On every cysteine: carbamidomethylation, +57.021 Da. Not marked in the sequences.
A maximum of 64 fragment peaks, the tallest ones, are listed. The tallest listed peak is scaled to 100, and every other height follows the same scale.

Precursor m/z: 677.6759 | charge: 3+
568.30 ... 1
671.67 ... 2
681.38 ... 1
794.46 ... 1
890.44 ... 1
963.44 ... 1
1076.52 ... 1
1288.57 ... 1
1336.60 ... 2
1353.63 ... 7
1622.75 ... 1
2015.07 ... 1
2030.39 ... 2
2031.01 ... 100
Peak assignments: [(568.30, "y4"), (671.67, "precursor-H2O(3+)"), (681.38, "y5"), (794.46, "y6"), (890.44, "b7"), (2031.01, "precursor")]
Suggested sequence: RAEMK[+86.0368]TSMESLIHHFK - unlikely, 35%
Neutral mass: 2030.006 Da

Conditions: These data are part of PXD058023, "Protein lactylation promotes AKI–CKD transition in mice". The sample analysed here came from Mus musculus. Sample conditions: material: kidney. Digestion protease: trypsin. Which instrument? timsTOF Pro. These are deconvoluted peaks, so an ion of higher charge, the precursor included, can appear at its 1+ m/z.